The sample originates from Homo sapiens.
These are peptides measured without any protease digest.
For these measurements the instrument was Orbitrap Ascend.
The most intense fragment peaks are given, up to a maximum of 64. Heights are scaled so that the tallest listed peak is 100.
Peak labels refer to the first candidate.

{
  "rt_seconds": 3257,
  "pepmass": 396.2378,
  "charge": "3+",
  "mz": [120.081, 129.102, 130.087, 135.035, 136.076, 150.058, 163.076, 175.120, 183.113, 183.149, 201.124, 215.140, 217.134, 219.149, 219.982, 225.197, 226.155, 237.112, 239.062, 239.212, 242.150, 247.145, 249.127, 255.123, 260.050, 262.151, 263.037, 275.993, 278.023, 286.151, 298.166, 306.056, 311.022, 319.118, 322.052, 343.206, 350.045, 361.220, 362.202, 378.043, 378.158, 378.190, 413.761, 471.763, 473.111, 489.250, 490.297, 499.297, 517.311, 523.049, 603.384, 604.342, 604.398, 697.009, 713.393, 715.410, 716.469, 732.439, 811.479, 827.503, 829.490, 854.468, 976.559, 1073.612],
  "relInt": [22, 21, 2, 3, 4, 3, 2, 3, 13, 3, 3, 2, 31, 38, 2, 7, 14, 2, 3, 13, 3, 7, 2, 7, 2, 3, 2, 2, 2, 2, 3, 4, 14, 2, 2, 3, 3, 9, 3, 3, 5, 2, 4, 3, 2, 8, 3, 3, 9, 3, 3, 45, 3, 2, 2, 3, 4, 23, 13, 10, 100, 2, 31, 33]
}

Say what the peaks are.
120.081 is imm. F, 175.120 is y1, 183.149 is a2, 226.155 is internal-PK, 262.151 is y2, 343.206 is y3-H2O, 361.220 is y3, 499.297 is y5-H2O, 517.311 is y5, 604.342 is y6, 715.410 is y7-NH3, 732.439 is y7, 811.479 is y8-H2O, 829.490 is y8, 976.559 is y9, 1073.612 is y10

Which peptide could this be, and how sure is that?
LPFPKSGVVSR (prob. 99%)
Likely interfering peptide: EVIQLIKTNK/3 at m/z 395.91, with 362.202 is y3, 490.297 is y4, 603.384 is y5, 716.469 is y6